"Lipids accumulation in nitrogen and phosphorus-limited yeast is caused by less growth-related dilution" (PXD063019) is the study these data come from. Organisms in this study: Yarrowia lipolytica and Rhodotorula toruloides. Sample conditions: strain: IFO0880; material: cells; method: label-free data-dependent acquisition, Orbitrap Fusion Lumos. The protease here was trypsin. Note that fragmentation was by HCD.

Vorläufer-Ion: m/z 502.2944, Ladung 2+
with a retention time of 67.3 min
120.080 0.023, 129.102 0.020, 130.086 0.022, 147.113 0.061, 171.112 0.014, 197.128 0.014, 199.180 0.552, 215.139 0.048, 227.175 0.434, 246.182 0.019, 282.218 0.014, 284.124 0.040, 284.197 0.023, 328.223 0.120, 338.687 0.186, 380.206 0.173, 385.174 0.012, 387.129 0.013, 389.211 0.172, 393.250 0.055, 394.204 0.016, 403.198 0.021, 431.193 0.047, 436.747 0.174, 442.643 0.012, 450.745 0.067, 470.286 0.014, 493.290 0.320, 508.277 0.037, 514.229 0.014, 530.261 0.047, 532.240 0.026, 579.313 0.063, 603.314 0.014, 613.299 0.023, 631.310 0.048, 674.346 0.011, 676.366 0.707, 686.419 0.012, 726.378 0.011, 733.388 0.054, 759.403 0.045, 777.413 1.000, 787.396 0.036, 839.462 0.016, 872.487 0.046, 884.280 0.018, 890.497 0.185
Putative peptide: ILTPADFVK
Confidence in the match: confident, 99%
Other contenders: none
Calculated mass: 1002.5750 Da | Precursor error: -0.7 ppm | Matched intensity: 91% | Backbone bonds with an ion: 8 of 8 | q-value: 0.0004
Assigned peaks: 777.413 y7+ | 676.366 y6+ | 199.180 a2+ | 227.175 b2+ | 493.290 precursor-H2O++ | 338.687 y6++ | 890.497 y8+ | 436.747 y8-H2O++ | 380.206 y7-H2O++ | 389.211 y7++ | 328.223 b3+ | 579.313 y5+ | 147.113 y1+ | 393.250 y3+ | 215.139 internal LT | 530.261 internal PADFV | 431.193 internal PADF | 872.487 y8-H2O+ | 759.403 y7-H2O+ | 284.124 internal PAD | 508.277 y4+ | 120.080 F immonium | 130.086 y1-NH3+ | 129.102 y1-H2O+ | 246.182 y2+ | 839.462 b8-H2O+ | 197.128 internal LT-H2O | 385.174 internal TPAD